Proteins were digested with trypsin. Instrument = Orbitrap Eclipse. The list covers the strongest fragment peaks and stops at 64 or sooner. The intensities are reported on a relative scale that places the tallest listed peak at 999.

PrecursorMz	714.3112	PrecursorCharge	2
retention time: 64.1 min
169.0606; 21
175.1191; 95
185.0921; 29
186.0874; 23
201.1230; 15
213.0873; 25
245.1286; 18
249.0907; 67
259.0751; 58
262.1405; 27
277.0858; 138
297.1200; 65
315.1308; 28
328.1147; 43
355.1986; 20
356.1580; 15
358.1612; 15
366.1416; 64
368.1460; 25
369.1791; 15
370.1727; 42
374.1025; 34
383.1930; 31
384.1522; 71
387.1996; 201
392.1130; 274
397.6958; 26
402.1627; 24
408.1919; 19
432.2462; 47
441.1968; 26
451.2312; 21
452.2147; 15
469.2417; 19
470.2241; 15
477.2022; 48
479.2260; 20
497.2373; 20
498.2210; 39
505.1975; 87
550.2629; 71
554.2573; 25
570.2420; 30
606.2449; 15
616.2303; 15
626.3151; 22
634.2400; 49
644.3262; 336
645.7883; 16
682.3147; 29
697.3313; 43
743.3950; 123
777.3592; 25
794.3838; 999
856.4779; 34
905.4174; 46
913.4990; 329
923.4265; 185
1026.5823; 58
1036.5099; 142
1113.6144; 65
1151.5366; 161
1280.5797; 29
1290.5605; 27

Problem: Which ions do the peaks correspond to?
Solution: 175.1191 -> y1, 213.0873 -> b2-CH4SO, 245.1286 -> internal-PF, 249.0907 -> a2, 259.0751 -> b2-H2O, 277.0858 -> b2, 328.1147 -> b3-CH4SO, 358.1612 -> internal-EDL, 370.1727 -> y3-NH3, 374.1025 -> b3-H2O, 387.1996 -> y3, 392.1130 -> b3, 397.6958 -> y6^2, 408.1919 -> internal-PFY, 441.1968 -> b4-CH4SO, 477.2022 -> a4, 505.1975 -> b4, 550.2629 -> y4, 570.2420 -> b5-CH4SO, 606.2449 -> a5, 616.2303 -> b5-H2O, 634.2400 -> b5, 682.3147 -> prec-CH4SO^2, 697.3313 -> y5, 777.3592 -> y6-NH3, 794.3838 -> y6, 905.4174 -> y7-H2O, 923.4265 -> y7, 1036.5099 -> y8, 1151.5366 -> y9, 1280.5797 -> y10

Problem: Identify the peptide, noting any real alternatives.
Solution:
- M[Oxidation]EDLEPFYPDR - confident
Probably co-isolated: EGQSIGIVPDGIDK, 2+, precursor 714.37. Ions: 262.1405 -> y2, 315.1308 -> b3, 402.1627 -> b4, 432.2462 -> y4, 644.3262 -> y6, 743.3950 -> y7, 856.4779 -> y8, 913.4990 -> y9, 1026.5823 -> y10, 1113.6144 -> y11